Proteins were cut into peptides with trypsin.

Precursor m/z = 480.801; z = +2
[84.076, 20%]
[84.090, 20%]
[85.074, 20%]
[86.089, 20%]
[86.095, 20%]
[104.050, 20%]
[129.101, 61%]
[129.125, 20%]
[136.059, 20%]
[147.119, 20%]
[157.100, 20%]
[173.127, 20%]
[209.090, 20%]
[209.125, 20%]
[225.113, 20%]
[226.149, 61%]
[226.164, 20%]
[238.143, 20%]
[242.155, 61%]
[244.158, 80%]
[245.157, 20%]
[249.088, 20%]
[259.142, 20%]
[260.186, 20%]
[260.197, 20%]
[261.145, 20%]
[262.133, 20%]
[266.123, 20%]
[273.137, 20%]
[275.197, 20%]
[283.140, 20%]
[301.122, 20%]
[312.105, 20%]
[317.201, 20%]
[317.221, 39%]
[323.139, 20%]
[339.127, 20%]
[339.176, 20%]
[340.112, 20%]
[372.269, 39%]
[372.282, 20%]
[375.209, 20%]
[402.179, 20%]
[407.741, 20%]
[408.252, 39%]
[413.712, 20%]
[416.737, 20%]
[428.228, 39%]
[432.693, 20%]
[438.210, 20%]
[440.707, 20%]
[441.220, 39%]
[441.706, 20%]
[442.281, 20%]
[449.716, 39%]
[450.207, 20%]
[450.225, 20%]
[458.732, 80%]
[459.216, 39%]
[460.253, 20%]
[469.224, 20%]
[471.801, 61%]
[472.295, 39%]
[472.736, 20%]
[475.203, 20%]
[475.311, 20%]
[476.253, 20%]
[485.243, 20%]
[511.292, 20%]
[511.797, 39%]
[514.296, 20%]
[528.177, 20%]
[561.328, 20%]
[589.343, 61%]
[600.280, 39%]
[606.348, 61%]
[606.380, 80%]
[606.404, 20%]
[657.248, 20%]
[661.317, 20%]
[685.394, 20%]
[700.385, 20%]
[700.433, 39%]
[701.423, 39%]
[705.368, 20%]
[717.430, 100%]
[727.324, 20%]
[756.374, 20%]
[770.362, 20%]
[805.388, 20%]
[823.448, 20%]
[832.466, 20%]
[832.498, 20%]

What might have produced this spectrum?
RFATLKPK
P(correct): 98%

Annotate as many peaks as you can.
{"86.10": "imm L/I", "129.10": "y1-H2O", "147.12": "y1", "226.15": "y2-H2O", "244.16": "y2", "245.16": "y2 iso1", "372.27": "y3", "375.21": "b3", "407.74": "b7^2", "459.22": "b4-NH3", "471.80": "prec-H2O^2", "472.30": "prec-NH3^2", "476.25": "b4", "589.34": "b5", "700.43": "b6-NH3", "717.43": "b6"}

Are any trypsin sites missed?
1 in total, after R1.